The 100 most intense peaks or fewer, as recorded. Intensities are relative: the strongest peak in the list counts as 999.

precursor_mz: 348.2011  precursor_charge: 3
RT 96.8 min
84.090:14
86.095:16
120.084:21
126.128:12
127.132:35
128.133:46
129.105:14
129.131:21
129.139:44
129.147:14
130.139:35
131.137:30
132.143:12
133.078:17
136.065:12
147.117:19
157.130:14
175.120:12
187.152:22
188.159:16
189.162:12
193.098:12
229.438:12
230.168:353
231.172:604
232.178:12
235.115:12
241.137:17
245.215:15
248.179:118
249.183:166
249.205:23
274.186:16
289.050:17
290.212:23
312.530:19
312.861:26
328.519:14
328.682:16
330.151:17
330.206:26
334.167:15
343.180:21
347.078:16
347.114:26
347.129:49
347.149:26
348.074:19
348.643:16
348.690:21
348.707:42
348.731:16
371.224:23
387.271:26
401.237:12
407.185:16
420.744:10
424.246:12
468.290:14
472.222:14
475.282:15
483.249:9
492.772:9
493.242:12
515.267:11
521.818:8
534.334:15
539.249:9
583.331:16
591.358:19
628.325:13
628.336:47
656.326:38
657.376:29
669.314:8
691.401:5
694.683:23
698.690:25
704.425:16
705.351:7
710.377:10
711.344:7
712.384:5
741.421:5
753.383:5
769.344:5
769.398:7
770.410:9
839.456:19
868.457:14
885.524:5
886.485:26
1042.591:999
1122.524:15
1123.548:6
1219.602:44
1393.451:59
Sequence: RTH[Carbamidomethyl]GFLVR (35%)
Neutral mass: 1041.581 Da
Peak assignments: 86.095 L/I immonium | 175.120 y1 | 274.186 y2 | 387.271 y3 | 534.334 y4 | 591.358 y5 | 628.325 a5 | 656.326 b5 | 886.485 y7 | 1042.591 prec

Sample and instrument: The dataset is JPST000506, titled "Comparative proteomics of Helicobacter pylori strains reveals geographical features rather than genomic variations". Sample conditions: organism: Helicobacter pylori. The protease here was trypsin.